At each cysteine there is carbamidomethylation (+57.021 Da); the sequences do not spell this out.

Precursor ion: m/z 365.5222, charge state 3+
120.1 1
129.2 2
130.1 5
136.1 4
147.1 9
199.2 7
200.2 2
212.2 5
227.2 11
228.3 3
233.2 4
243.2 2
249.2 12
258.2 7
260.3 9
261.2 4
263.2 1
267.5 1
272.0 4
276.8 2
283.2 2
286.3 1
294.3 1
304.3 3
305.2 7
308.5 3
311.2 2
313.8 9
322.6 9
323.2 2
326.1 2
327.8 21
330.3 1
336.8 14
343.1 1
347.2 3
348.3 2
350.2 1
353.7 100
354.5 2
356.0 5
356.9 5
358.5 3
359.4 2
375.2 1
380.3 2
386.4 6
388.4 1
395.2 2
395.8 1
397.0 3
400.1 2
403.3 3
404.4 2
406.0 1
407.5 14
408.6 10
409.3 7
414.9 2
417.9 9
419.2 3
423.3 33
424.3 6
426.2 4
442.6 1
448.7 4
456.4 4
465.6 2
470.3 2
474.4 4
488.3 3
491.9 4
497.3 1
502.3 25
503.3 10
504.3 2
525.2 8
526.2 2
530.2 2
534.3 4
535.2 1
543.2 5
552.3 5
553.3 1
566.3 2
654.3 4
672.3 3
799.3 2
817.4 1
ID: EHLYEYIK
Chance of being right: 99%
Calculated monoisotopic mass: 1093.5444 Da
Error: +0.3 ppm
Intensity explained: 26%
Observed mass: 1093.545 Da
Stretches of unproven order: L3-Y4
Ions assigned:
y1-H2O 129.2
imm Y 136.1
y1 147.1
b2-H2O 249.2
y2 260.3
y7^3 322.6
b5-H2O^2 327.8
b5^2 336.8
y6^2 414.9
y3 423.3
y3 iso1 424.3
b4 543.2
y4 552.3
y4 iso1 553.3
b5 672.3

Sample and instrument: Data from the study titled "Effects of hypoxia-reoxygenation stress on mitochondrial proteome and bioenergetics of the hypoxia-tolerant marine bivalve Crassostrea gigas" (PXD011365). Taxon: Magallana gigas. Protease for the digest: trypsin. Low-resolution MS/MS; allow 0.5 m/z on fragment masses.